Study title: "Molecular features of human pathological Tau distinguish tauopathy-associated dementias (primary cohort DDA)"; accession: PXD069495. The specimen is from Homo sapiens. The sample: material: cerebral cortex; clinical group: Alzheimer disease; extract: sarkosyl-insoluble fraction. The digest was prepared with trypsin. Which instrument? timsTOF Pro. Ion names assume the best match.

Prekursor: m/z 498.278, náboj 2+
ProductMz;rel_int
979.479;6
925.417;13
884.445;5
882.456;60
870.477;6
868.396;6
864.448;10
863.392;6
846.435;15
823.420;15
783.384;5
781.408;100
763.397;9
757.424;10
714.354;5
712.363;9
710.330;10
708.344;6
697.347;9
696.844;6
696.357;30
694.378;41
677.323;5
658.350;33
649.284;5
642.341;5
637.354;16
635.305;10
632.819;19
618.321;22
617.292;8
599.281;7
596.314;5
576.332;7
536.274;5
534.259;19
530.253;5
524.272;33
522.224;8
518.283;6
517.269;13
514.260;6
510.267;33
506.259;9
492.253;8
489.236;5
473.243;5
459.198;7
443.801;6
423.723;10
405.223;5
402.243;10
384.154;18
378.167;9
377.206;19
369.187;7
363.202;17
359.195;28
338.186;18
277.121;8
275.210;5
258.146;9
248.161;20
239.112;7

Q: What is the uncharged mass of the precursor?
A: Subtract 1.00728 from the m/z and multiply the result by 2: 994.541 Da.

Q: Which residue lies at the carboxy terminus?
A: K = lysine.

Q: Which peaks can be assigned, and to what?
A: y2 at 248.161 | internal SGI at 258.146 | b4 at 359.195 | y3 at 377.206 | internal FET at 378.167 | y4-H2O at 506.259 | y4 at 524.272 | y5 at 637.354 | y6 at 694.378 | y7-H2O at 763.397 | y7 at 781.408 | y8-H2O at 864.448 | y8 at 882.456

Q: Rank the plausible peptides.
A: LTSGIFETK, probability 99%

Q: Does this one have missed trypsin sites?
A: No missed sites.

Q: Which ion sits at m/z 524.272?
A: What appears at m/z 524.272 is y4, namely the last 4 residues (FETK), charge 1+.